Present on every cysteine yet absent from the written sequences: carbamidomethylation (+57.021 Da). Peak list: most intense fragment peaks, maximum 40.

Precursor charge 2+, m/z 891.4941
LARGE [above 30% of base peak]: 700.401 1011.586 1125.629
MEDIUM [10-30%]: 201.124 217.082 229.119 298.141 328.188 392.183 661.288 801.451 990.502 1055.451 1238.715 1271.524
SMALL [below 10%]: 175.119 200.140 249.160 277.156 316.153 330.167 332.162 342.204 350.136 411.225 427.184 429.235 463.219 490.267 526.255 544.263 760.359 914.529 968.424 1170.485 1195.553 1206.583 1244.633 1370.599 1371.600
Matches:
- LDVSELNPLTPEVISR: 0.99
Mass error: +9.3 ppm
Matched intensity: 62%
Cleavages seen: 9 of 15
Precursor neutral mass: 1780.974 Da
Peak labels: 175.12 = y1, 201.12 = a2, 217.08 = internal SE, 229.12 = b2, 298.14 = internal VSE-H2O, 316.15 = internal VSE, 328.19 = b3, 330.17 = internal SEL, 342.20 = internal EVI, 429.24 = internal VSEL, 526.26 = b5-H2O, 544.26 = b5, 700.40 = y6, 801.45 = y7, 914.53 = y8, 1011.59 = y9, 1125.63 = y10, 1238.72 = y11

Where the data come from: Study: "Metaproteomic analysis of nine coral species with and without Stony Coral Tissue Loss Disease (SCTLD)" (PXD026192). Conditions of this sample: organism: Diploria labyrinthiformis; material: coral nubbin (tissue with skeleton). Digest: trypsin. Instrument: Orbitrap Fusion Lumos.